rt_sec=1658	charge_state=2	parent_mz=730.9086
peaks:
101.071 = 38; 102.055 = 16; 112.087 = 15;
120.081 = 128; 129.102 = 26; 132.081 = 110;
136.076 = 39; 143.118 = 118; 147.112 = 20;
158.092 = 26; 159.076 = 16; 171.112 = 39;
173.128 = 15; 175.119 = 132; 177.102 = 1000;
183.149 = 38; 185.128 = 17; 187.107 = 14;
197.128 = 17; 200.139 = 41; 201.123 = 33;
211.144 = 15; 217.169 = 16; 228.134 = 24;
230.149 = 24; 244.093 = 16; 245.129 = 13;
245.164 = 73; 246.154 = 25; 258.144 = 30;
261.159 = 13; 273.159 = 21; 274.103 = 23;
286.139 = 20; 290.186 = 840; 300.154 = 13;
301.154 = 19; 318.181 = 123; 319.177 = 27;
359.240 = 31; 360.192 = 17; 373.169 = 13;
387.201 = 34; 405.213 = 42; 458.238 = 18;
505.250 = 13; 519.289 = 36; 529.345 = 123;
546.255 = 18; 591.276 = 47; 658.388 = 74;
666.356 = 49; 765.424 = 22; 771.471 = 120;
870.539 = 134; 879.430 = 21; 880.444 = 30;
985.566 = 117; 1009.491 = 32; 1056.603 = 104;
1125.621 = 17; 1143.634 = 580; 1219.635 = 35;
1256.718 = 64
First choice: [+57.0215]-FLSADVLEGILAR
Chance of being right: 80%
Fragment assignments:
- 102.06: Imm-E
- 112.09: Imm-R-NH3
- 120.08: Imm-F
- 143.12: internal GI-CO
- 158.09: y(1)-NH3
- 159.08: internal SA
- 171.11: internal GI
- 173.13: internal LS-CO
- 175.12: y(1)
- 177.10: a(1)
- 185.13: internal LA
- 201.12: internal LS
- 246.15: y(2)
- 274.10: internal SAD
- 286.14: internal ADV
- 290.19: a(2)
- 300.15: internal LEG
- 318.18: b(2)
- 359.24: y(3)
- 373.17: internal SADV
- 387.20: b(3)-H2O
- 405.21: b(3)
- 458.24: b(4)-H2O
- 529.35: y(5)
- 591.28: b(5)
- 658.39: y(6)
- 771.47: y(7)
- 870.54: y(8)
- 985.57: y(9)
- 1056.60: y(10)
- 1125.62: y(11)-H2O
- 1143.63: y(11)
- 1256.72: y(12)

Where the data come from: The proteins were cleaved with trypsin. These are HCD spectra acquired on Q Exactive HF.